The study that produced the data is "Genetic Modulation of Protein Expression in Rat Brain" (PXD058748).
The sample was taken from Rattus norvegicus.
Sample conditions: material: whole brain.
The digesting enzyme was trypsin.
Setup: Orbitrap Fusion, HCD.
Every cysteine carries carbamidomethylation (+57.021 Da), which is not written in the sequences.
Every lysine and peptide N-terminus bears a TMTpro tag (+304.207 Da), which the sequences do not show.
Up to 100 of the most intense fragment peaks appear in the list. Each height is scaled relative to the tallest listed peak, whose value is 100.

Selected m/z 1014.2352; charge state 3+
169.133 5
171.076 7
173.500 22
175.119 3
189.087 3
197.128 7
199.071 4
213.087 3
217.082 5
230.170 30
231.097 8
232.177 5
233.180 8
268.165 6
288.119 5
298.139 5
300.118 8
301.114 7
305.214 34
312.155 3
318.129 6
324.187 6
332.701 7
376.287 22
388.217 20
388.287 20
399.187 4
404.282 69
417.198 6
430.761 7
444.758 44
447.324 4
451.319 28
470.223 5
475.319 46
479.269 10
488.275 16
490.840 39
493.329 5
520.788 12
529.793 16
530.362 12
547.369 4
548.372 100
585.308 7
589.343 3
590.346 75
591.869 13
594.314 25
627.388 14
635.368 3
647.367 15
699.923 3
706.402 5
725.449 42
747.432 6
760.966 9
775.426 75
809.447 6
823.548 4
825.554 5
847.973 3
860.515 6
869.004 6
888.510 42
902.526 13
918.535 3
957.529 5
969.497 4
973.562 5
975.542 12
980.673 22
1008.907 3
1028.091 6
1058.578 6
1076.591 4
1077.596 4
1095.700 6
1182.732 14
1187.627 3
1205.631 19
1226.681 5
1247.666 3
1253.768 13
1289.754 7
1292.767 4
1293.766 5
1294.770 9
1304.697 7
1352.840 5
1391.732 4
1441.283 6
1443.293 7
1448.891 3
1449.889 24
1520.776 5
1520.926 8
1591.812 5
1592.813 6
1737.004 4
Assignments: 169.133 is int PV-CO, 171.076 is int ST-H2O, 189.087 is int ST, 197.128 is int PV, 199.071 is int SE-H2O, 213.087 is int TE-H2O, 217.082 is int SE, 231.097 is int TE, 268.165 is int APV, 288.119 is int SEA, 298.139 is int EAP, 300.118 is int STE-H2O, 301.114 is int DGQ, 305.214 is intact tag, 318.129 is int STE, 376.287 is a1, 404.282 is b1, 417.198 is int STEV, 447.324 is a2, 451.319 is y1, 470.223 is int PVASD, 475.319 is b2, 490.840 is y3^2, 530.362 is y2-H2O, 548.372 is y2, 590.346 is b3, 591.869 is y5^2, 627.388 is y6^2, 635.368 is int SDK, 647.367 is b4, 706.402 is int ASDK, 725.449 is y8^2, 747.432 is a5, 760.966 is y9^2, 775.426 is b5, 860.515 is a6, 869.004 is y11^2, 888.510 is b6, 902.526 is int PVASDK, 918.535 is y12^2, 957.529 is b7-H2O, 975.542 is b7, 980.673 is y3, 1058.578 is b8-H2O, 1076.591 is b8, 1077.596 is b8 isotope, 1095.700 is y4, 1182.732 is y5, 1187.627 is b9-H2O, 1205.631 is b9, 1253.768 is y6, 1304.697 is b10, 1352.840 is y7, 1391.732 is b11, 1449.889 is y8, 1520.776 is b12, 1520.926 is y9, 1591.812 is b13, 1592.813 is b13 isotope, 1737.004 is y11
Candidate: VADGQISTEVSEAPVASDKPK
Confidence in the match: confident, 99%
Molecular formula: C114[13C]21H225N27[15N]6O44
Calculated mass: 3039.6910 Da
Error: -2.4 ppm
Share of listed intensity explained: 72%
Cleavages seen: 20 of 20
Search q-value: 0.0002
Protein match: Sodium- and chloride-dependent GABA transporter 1 (Slc6a1, P23978)
Observed mass: 3039.684 Da